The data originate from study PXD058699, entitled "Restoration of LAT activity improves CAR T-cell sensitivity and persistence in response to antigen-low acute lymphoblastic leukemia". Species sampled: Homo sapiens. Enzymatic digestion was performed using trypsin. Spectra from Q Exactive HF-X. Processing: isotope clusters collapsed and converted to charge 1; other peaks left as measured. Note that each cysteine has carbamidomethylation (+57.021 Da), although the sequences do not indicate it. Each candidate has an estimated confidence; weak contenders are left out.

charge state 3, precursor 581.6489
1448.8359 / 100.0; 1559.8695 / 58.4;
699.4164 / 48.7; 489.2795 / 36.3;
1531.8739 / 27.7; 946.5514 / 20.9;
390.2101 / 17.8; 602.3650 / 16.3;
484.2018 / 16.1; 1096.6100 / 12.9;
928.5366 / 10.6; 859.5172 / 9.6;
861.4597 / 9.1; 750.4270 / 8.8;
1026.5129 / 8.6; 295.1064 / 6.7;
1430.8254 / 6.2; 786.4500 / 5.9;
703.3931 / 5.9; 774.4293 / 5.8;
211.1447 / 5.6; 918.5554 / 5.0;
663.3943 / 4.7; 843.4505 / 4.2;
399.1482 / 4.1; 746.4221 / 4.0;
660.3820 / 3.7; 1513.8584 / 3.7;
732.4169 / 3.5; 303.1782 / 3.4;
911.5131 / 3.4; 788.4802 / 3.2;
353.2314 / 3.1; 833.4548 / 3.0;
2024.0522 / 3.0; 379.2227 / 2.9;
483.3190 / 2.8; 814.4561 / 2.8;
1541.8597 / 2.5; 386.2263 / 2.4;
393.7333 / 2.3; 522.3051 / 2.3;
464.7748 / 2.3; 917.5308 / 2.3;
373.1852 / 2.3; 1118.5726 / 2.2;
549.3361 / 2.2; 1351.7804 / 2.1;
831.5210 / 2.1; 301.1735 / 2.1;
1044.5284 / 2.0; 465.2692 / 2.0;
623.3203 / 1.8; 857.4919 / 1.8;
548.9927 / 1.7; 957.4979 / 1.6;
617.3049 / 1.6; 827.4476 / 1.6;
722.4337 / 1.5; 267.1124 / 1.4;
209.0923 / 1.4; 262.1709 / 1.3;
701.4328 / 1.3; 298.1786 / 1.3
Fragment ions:
y3	303.1782
y4	390.2101
y5	489.2795
y6	602.3650
y7	699.4164
y8	786.4500
y8^2	393.7333
y9	857.4919
y12	1096.6100
y14	1351.7804
y15	1448.8359
b2	295.1064
b9	957.4979
b10	1044.5284
y4-17	373.1852
y15-18	1430.8254
y16-98	1531.8739
b8-98	788.4802
b9-98	859.5172
b10-98	946.5514
b10-18	1026.5129
b11-98^2	522.3051
a2	267.1124
precursor-98^3	548.9927
int. PI	211.1447
int. SPI	298.1786
int. PVR	353.2314
Top candidate: LT(ph)PVRPAAASPIVSGAR (near certain)
Modifications: phosphorylation on T2; Chemical formula: C73H128N23O24P; Explained intensity: 64%; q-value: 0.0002; From protein: Lysine-specific demethylase 2A (KDM2A, Q9Y2K7); Position in protein: 549-565; Order not fixed by the main ion series: L1-T2, V4-R5, P6-A8, G15-R17